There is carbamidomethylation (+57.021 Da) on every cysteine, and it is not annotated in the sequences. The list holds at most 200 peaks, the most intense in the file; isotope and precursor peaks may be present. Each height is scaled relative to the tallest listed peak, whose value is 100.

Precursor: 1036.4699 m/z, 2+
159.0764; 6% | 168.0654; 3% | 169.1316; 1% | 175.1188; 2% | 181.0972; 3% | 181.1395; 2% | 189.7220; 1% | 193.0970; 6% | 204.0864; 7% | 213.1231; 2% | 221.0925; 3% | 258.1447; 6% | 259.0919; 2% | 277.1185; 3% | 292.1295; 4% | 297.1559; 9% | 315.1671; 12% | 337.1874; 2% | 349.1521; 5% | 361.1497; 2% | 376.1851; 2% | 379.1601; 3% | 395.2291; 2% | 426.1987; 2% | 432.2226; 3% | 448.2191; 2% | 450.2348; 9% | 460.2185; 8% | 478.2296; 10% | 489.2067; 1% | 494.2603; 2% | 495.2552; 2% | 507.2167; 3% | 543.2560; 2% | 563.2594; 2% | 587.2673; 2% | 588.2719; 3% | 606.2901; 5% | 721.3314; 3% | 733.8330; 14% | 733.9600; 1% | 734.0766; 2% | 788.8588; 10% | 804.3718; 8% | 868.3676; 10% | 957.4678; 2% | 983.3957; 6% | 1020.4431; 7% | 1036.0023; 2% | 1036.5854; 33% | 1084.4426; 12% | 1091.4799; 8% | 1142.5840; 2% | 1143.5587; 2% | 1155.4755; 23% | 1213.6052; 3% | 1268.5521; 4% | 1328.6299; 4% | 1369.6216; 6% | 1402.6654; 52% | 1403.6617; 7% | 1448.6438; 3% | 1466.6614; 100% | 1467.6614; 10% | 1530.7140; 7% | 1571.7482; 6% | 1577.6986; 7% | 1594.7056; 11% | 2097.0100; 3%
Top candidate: SAVGYQPTLATDM(ox)GTMQER (prob. 0.99)
Mods: oxidation on M13
Calculated mass: 2070.9350 Da
Intensity explained: 79%
Cleavages seen: 15 of 18
Neutral mass: 2070.925 Da
Order not shown by the fragments: S1-A2, G14-T15, Q17-E18
Assignments:
159.08: b2
175.12: y1
193.10: int(GY-CO)
221.09: int(GY)
258.14: b3
292.13: int(YQ)
297.16: b4-H2O
315.17: b4
349.15: int(GYQ)
432.22: y3
448.22: int(VGYQ)
450.23: a5
460.22: b5-H2O
478.23: b5
563.26: y4
588.27: b6-H2O
606.29: b6
721.33: y6
733.83: y13++
788.86: y14-H2O++
804.37: y7-CH4SO
868.37: y7
983.40: y8
1020.44: y9-CH4SO
1084.44: y9
1091.48: y10-CH4SO
1155.48: y10
1268.55: y11
1369.62: y12
1402.67: y13-CH4SO
1403.66: y13-CH4SO iso1
1448.64: y13-H2O
1466.66: y13
1467.66: y13 iso1
1530.71: y14-CH4SO
1577.70: y14-NH3
1594.71: y14

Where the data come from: Sample source (organism): Homo sapiens. Sample details: strain: HCA2-hTert; material: primary fibroblasts; genotype: ATG7 knockout; treatment: heavy SILAC labeling (13C6 Arg, 13C6 Lys); time: 6 days of labeling; medium: SILAC MEM with 15% dialyzed FBS; setting: confluent quiescent culture. Fragmentation type: HCD.